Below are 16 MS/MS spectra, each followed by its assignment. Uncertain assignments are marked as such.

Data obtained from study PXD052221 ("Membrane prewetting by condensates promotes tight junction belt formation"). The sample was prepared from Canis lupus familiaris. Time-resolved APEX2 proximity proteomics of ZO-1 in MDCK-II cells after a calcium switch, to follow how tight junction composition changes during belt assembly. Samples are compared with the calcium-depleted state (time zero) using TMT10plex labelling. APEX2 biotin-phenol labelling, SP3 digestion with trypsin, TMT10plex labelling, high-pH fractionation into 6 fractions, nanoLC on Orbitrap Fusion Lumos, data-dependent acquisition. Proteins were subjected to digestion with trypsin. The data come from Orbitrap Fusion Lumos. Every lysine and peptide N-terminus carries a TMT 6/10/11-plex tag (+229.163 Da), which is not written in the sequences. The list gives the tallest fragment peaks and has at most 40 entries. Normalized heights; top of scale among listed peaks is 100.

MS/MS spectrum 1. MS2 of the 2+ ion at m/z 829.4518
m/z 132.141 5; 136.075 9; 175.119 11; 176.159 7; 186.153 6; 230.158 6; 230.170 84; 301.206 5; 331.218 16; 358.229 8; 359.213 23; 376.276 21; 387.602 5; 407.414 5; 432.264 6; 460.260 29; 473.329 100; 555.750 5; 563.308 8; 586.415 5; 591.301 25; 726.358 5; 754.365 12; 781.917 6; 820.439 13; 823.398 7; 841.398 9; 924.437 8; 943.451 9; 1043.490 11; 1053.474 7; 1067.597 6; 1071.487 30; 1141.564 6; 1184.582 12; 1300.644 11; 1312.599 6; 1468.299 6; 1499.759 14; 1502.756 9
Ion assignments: 473.329 [y2], 230.170 [intact tag], 1071.487 [b7], 460.260 [b2], 591.301 [b3], 359.213 [b1], 376.276 [y1], 331.218 [a1], 820.439 [p-NH3++], 754.365 [b4], 1184.582 [b8], 1043.490 [a7], 841.398 [b5], 136.075 [imm Y], 563.308 [a3], 924.437 [b6-H2O], 1053.474 [b7-H2O], 432.264 [a2], 586.415 [y3]
First choice: ETMYSTEIPK with an M+1 precursor, probability 0.99
Protein: LIM domain 7 (LMO7, A0A8C0QLF0); Order not fixed by the main ion series: T6-E7

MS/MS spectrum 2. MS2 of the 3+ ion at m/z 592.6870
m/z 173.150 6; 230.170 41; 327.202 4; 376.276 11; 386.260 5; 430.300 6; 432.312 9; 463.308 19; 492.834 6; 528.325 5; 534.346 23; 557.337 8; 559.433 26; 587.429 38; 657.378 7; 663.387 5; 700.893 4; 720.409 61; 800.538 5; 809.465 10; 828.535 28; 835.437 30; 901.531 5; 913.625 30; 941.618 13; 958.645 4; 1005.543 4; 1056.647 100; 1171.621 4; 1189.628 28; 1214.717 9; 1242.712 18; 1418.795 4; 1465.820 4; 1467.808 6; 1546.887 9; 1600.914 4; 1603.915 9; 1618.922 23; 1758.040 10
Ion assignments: 1056.647 [b6], 720.409 [y5], 230.170 [intact tag], 587.429 [b1], 835.437 [y6], 913.625 [a5], 1189.628 [y10], 828.535 [b4], 559.433 [a1], 534.346 [y3], 463.308 [y2], 1242.712 [b8], 941.618 [b5], 376.276 [y1], 1214.717 [a8], 557.337 [b7++], 657.378 [b9++], 663.387 [y4], 386.260 [b3++], 800.538 [a4], 700.893 [b10++], 1171.621 [y10-H2O], 1005.543 [y8]
First choice: KPSGIN(deam)GEASK, probability 0.99
Error: -0.3 ppm; Protein: CD44 antigen (CD44, Q28284); Order not fixed by the main ion series: P2-S3

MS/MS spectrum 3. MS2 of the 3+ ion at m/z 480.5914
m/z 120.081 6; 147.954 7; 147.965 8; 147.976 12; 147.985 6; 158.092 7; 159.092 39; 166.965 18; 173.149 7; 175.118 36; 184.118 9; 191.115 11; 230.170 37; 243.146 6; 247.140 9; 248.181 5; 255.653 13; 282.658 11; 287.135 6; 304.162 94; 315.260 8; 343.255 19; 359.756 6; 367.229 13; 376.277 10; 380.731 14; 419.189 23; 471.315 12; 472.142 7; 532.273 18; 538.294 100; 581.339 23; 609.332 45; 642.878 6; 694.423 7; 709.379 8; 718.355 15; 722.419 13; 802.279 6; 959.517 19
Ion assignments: 538.294 [b3], 304.162 [y2], 609.332 [b4], 159.092 [imm W], 230.170 [intact tag], 175.118 [y1], 419.189 [y3], 581.339 [a4], 532.273 [y4], 718.355 [y5], 367.229 [b1], 722.419 [b5], 184.118 [b1++], 158.092 [y1-NH3], 694.423 [a5], 287.135 [y2-NH3]
First choice: HGNALWLN(deam)ER, probability 0.99
Error: +0.3 ppm; Order not fixed by the main ion series: G2-N3

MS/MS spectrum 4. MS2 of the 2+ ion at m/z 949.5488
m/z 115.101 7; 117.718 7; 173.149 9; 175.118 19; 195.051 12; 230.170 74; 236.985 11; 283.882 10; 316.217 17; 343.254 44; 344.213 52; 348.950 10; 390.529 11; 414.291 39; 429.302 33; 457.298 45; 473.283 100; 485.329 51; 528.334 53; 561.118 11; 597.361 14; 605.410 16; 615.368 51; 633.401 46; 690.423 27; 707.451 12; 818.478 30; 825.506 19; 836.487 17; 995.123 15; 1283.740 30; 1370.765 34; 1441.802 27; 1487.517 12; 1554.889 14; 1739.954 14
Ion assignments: 473.283 [y4], 230.170 [intact tag], 528.334 [b3], 344.213 [b1], 615.368 [b4], 457.298 [b2], 1370.765 [y13], 429.302 [a2], 1283.740 [y12], 1441.802 [y14], 175.118 [y1], 825.506 [b6], 316.217 [a1], 1554.889 [y15], 597.361 [b4-H2O]
First choice: NLASPLLSVSVDGIQR, probability 0.90
Error: -0.3 ppm; Order not fixed by the main ion series: P5-L6, L7-D12, G13-Q15

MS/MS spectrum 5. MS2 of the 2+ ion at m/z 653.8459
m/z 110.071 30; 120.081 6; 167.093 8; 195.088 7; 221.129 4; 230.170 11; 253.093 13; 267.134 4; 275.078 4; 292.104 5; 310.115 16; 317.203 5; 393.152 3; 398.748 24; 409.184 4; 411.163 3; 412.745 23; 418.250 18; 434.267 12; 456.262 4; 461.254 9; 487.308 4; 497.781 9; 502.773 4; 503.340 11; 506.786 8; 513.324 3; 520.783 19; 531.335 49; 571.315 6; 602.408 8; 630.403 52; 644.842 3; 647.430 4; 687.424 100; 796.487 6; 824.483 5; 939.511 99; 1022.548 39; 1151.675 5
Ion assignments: 687.424 [b5], 939.511 [b7], 630.403 [b4], 531.335 [b3], 1022.548 [b8-H2O], 110.071 [imm H], 412.745 [b6++], 520.783 [b8++], 418.250 [b2], 310.115 [GHD internal], 253.093 [HD internal], 230.170 [intact tag], 503.340 [a3], 461.254 [b7-H2O++], 602.408 [a4], 167.093 [GH-CO internal], 195.088 [GH internal], 120.081 [imm F], 796.487 [a6], 317.203 [b1], 824.483 [b6], 267.134 [y2], 409.184 [VGHD internal], 513.324 [b3-H2O], 411.163 [GHDT internal], 644.842 [p-H2O++]
First choice: STLVGHDTFT, probability 0.99
Error: +0.4 ppm; Protein: Streptavidin (P22629); Order not fixed by the main ion series: F9-T10

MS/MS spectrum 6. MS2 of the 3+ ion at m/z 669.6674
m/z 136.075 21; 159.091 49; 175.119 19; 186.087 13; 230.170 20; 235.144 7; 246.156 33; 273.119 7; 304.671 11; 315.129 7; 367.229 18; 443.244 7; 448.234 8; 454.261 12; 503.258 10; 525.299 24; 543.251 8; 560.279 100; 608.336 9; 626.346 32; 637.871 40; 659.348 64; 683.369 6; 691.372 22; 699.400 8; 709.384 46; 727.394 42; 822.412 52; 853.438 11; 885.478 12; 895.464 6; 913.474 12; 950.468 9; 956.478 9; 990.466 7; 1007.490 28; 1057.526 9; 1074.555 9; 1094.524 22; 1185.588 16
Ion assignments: 560.279 [y6], 659.348 [y7], 822.412 [y8], 159.091 [imm W], 709.384 [b5-H2O], 727.394 [b5], 246.156 [y2], 626.346 [b4], 1007.490 [y10], 525.299 [b3], 1094.524 [y11], 136.075 [imm Y], 230.170 [intact tag], 175.119 [y1], 367.229 [b1], 1185.588 [b9], 186.087 [GQ internal], 454.261 [b2], 885.478 [a6], 913.474 [b6], 304.671 [b4-H2O++], 503.258 [y5], 1057.526 [b8], 608.336 [b4-H2O], 950.468 [y9], 543.251 [y6-NH3], 699.400 [a5], 448.234 [b6-H2O++], 273.119 [SGQ internal], 990.466 [y10-NH3], 315.129 [GGAE internal], 895.464 [b6-H2O]
First choice: HSATTWSGQYVGGAEAR, probability 0.99
Error: -0.3 ppm; Protein: Streptavidin (P22629); Order not fixed by the main ion series: G13-E15

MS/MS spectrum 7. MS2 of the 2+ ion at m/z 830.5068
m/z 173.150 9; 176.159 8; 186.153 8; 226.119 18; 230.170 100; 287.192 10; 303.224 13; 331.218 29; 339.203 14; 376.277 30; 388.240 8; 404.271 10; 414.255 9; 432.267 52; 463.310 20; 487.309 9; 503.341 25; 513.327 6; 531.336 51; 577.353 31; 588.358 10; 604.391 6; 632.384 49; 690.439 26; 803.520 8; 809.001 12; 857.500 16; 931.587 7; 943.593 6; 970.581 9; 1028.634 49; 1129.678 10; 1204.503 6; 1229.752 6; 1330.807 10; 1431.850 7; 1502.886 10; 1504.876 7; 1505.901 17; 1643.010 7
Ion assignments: 230.170 [intact tag], 432.267 [b2], 531.336 [b3], 632.384 [b4], 1028.634 [y7], 577.353 [y3], 376.277 [y1], 331.218 [b1], 690.439 [y4], 503.341 [a3], 463.310 [y2], 226.119 [PQ internal], 857.500 [b6], 339.203 [PQI internal], 303.224 [a1], 1129.678 [y8], 404.271 [a2], 970.581 [b7], 414.255 [b2-H2O], 803.520 [y5], 931.587 [y6], 604.391 [a4], 513.327 [b3-H2O]
First choice: TTVTPQIINSK, probability 0.99
Error: +1.1 ppm; Protein: Actinin alpha 4 (ACTN4, A0A8C0N6D7); Order not fixed by the main ion series: none

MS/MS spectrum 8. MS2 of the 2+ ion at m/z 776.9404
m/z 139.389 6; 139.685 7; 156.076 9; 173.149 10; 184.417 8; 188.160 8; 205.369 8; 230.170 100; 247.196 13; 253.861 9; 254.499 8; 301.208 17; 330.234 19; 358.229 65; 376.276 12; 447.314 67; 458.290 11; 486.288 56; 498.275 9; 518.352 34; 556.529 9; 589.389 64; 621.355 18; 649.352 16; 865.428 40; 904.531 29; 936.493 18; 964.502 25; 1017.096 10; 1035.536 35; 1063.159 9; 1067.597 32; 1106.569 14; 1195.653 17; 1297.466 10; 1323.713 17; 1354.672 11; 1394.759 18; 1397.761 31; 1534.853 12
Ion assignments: 230.170 [intact tag], 447.314 [y2], 358.229 [b1], 486.288 [b2], 865.428 [b5], 1067.597 [y7], 904.531 [y6], 330.234 [a1], 621.355 [a3], 1195.653 [y8], 649.352 [b3], 1106.569 [b7], 376.276 [y1], 458.290 [a2]
First choice: QQYTN(deam)QLAK, probability 0.95
Error: -0.0 ppm; Order not fixed by the main ion series: T4-N5, Q6-L7

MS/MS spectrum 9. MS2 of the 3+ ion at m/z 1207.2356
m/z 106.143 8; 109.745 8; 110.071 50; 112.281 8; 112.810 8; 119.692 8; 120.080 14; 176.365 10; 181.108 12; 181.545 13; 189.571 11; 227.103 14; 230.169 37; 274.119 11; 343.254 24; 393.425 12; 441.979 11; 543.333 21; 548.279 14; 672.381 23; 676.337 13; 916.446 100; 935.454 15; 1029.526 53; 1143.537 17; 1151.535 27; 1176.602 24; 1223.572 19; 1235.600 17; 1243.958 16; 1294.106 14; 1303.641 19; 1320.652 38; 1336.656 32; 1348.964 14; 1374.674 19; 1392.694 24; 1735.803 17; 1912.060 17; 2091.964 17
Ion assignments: 916.446 [b6], 1029.526 [b7], 110.071 [imm H], 1320.652 [b10], 230.169 [intact tag], 1151.535 [y11], 1176.602 [b8], 343.254 [b1], 672.381 [b4], 543.333 [b3], 1735.803 [y17], 935.454 [y9], 548.279 [y5], 120.080 [imm F], 227.103 [PE internal], 676.337 [y6]
First choice: LAEEEDLFGSAHPEEGDLDLASESTAQAQSSR with an M+1 precursor, probability 0.90
Order not fixed by the main ion series: A2-E3, E5-D6, G9-S10, A11-E15, G16-A21, S22-E23, S24-A26, A28-R32

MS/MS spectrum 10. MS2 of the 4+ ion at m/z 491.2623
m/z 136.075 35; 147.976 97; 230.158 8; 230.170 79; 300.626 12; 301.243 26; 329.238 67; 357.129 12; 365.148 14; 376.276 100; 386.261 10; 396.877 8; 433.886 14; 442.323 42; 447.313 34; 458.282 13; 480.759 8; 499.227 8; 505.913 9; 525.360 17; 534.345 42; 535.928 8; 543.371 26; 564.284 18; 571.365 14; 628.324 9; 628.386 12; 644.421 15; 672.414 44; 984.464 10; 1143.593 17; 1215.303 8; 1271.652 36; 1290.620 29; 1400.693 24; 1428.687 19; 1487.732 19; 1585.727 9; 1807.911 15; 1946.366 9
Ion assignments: 376.276 [y1], 230.170 [intact tag], 329.238 [b1], 672.414 [b4], 442.323 [b2], 534.345 [y3], 136.075 [imm Y], 447.313 [y2], 1290.620 [y9], 301.243 [a1], 543.371 [b3], 1400.693 [a10], 1428.687 [b10], 564.284 [y8++], 525.360 [b3-H2O], 644.421 [a4], 499.227 [y7-NH3++]
First choice: VITEYLNAQESAK, carrying a calcium ion in place of two protons (+37.947 Da) at an undetermined site, probability 0.90

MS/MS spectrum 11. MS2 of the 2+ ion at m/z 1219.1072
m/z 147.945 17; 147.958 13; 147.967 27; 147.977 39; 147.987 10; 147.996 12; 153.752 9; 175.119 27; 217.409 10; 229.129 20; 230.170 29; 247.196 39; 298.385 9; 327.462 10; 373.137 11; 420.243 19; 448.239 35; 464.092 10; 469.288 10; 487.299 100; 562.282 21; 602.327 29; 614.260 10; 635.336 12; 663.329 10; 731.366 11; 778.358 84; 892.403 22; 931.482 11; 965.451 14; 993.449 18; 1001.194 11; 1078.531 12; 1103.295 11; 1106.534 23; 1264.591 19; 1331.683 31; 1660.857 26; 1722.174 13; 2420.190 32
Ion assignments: 487.299 [y4], 778.358 [b4], 448.239 [b1], 1331.683 [y12], 230.170 [intact tag], 602.327 [y5], 175.119 [y1], 1106.534 [b7], 892.403 [b5], 562.282 [b2], 229.129 [y2-NH3], 1264.591 [b9], 420.243 [a1], 993.449 [b6], 965.451 [a6], 635.336 [a3], 1078.531 [a7], 731.366 [y6], 931.482 [y8], 373.137 [EDQ internal], 469.288 [y4-H2O], 663.329 [b3]
First choice: W(diox)NTDNTLGTEITVEDQLAR, probability 0.90
Error: +1.1 ppm; Order not fixed by the main ion series: G8-T9, E10-I11, T12-V13, Q16-A18

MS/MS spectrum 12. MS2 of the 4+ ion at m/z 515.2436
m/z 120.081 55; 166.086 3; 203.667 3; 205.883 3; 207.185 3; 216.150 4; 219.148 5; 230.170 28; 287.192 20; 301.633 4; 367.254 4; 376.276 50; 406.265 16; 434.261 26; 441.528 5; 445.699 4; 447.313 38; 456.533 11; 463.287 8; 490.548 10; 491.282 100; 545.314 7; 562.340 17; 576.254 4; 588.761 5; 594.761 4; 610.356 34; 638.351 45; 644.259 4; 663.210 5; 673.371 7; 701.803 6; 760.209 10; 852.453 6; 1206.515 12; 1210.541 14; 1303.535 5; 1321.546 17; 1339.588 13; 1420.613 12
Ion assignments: 491.282 [b3], 120.081 [imm F], 376.276 [y1], 638.351 [b4], 447.313 [y2], 610.356 [a4], 230.170 [intact tag], 434.261 [b2], 287.192 [b1], 1321.546 [y9], 562.340 [y3], 406.265 [a2], 1420.613 [y10], 1206.515 [y8], 463.287 [a3], 673.371 [y4-H2O], 545.314 [y3-NH3], 701.803 [y10-H2O++], 852.453 [b6], 1303.535 [y9-H2O], 594.761 [y8-H2O++]
First choice: GFGFVDFNSEEDAK and a calcium ion in place of two protons (+37.947 Da), position not fixed by the fragments, probability 0.90

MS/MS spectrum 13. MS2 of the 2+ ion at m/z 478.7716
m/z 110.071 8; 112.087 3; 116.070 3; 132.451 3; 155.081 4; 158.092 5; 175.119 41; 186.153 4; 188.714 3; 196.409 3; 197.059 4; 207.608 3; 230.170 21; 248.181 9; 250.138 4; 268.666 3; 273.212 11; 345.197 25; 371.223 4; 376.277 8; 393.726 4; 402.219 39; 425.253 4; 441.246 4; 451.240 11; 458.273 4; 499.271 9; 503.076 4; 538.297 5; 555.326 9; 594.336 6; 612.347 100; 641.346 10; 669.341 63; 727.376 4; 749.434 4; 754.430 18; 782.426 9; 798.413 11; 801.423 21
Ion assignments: 612.347 [y6], 669.341 [b5], 175.119 [y1], 402.219 [b2], 345.197 [b1], 230.170 [intact tag], 754.430 [a6], 641.346 [a5], 782.426 [b6], 555.326 [y5], 499.271 [b3], 158.092 [y1-NH3], 538.297 [y5-NH3], 458.273 [y4], 155.081 [GP internal], 441.246 [y4-NH3], 112.087 [imm R-NH3]
First choice: DGPP(ox)GLR, probability 0.75

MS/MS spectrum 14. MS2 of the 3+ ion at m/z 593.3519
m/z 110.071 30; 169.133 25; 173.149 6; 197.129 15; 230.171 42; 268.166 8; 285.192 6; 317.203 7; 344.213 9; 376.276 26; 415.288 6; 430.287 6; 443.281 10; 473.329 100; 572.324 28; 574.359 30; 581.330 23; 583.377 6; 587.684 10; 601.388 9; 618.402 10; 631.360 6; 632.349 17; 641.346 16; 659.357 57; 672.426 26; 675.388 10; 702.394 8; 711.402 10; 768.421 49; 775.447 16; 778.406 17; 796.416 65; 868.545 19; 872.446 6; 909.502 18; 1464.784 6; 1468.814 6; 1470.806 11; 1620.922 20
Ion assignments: 473.329 [y2], 796.416 [b5], 659.357 [b4], 768.421 [a5], 230.171 [intact tag], 110.071 [imm H], 572.324 [b3], 376.276 [y1], 672.426 [y4], 169.133 [PV-CO internal], 868.545 [y6], 909.502 [b6], 778.406 [b5-H2O], 641.346 [b4-H2O], 197.129 [PV internal], 443.281 [b2], 601.388 [y3], 344.213 [b1], 268.166 [PVA internal], 583.377 [y3-H2O], 631.360 [a4], 415.288 [a2]
First choice: NVESHLPVAQPK with an M+1 precursor, probability 0.99
Order not fixed by the main ion series: P7-V8

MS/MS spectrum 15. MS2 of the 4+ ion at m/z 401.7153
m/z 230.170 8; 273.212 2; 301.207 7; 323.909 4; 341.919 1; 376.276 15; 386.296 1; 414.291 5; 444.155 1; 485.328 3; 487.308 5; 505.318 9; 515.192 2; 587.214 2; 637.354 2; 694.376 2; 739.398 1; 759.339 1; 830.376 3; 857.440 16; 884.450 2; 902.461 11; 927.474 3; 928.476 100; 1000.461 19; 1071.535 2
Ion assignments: 1000.461 [b8], 376.276 [y1], 505.318 [y2], 230.170 [intact tag], 301.207 [b1], 487.308 [y2-H2O], 414.291 [b2], 485.328 [b3], 273.212 [a1], 386.296 [a2]
First choice: ALAAAGYDVEK plus a calcium ion in place of two protons (+37.947 Da), site not determined, probability 0.90

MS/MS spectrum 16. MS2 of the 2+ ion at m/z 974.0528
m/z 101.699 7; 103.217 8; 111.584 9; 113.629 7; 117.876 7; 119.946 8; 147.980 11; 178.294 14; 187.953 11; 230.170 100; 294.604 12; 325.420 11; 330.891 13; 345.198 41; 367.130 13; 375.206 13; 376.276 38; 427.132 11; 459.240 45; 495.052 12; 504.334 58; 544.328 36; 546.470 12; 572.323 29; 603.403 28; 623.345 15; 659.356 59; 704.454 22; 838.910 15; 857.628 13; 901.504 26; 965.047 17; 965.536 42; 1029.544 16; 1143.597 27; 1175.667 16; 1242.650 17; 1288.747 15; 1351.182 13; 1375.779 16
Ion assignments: 230.170 [intact tag], 659.356 [b4], 504.334 [y2], 459.240 [b2], 345.198 [b1], 376.276 [y1], 544.328 [a3], 572.323 [b3], 603.403 [y3], 1143.597 [b8], 704.454 [y4], 965.047 [p-NH3++], 1242.650 [b9], 1029.544 [b7]
First choice: DNLSLQENVTVQK with an M+1 precursor, probability 0.99
Protein: Kinesin-like protein (KIF2C, A0A8C0NI34); Order not fixed by the main ion series: L5-E7